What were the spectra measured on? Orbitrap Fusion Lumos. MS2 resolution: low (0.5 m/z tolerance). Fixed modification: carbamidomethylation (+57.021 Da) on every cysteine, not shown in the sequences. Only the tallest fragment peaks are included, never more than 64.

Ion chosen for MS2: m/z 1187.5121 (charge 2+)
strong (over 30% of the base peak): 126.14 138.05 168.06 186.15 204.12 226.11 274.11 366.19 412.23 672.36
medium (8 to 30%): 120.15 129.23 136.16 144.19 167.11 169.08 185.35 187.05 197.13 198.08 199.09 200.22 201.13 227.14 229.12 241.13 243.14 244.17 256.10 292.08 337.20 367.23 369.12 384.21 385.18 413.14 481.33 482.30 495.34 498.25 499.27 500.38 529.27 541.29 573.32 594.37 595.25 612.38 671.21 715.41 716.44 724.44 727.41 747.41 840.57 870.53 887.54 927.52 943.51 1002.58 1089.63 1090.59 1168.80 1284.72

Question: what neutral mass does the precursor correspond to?
Neutral mass: 2373.010 Da; formula: (m/z − 1.00728) × 2.

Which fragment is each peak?
136.16 -> imm(Y), 229.12 -> y2-NH3, 541.29 -> b5, 573.32 -> y5-H3PO4, 671.21 -> y5, 672.36 -> y6-H3PO4, 724.44 -> y12 2+, 727.41 -> b6, 887.54 -> y8-H3PO4, 927.52 -> b8, 1002.58 -> y9-H3PO4, 1089.63 -> y10-H3PO4, 1284.72 -> y11

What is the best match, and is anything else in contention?
ADEPQWSLYPSDSQVS[Phospho]EEVK
Confidence in the match: firm, 99%